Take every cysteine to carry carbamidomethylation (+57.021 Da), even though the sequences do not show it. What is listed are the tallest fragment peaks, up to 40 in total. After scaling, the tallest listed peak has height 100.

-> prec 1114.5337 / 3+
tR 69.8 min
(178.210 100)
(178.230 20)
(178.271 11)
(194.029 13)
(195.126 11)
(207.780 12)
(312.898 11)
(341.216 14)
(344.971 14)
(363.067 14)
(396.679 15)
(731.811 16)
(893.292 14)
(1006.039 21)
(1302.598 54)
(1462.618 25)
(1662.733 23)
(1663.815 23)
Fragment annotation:
y12^2: 731.811
y11: 1302.598
y12: 1462.618
y14: 1662.733
ID: QNQLK[GG]DQQQQQVVSLCPDDTECLTVPR
Confidence: about even
Next best: n/a
Neutral mass: 3340.579 Da

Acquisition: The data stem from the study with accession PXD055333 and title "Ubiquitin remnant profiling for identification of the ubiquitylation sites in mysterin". Derived from Homo sapiens. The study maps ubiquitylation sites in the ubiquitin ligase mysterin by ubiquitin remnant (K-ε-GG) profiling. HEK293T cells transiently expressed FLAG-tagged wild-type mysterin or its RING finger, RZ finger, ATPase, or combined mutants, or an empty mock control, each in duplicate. Recorded for this sample: strain: HEK293T; material: cells; genotype: mysterin RING finger mutant (H4014N) overexpression; extract: K-ε-GG ubiquitin remnant peptide enrichment. The protease here was trypsin. Mass spectrometer Orbitrap Fusion Lumos, fragmentation HCD.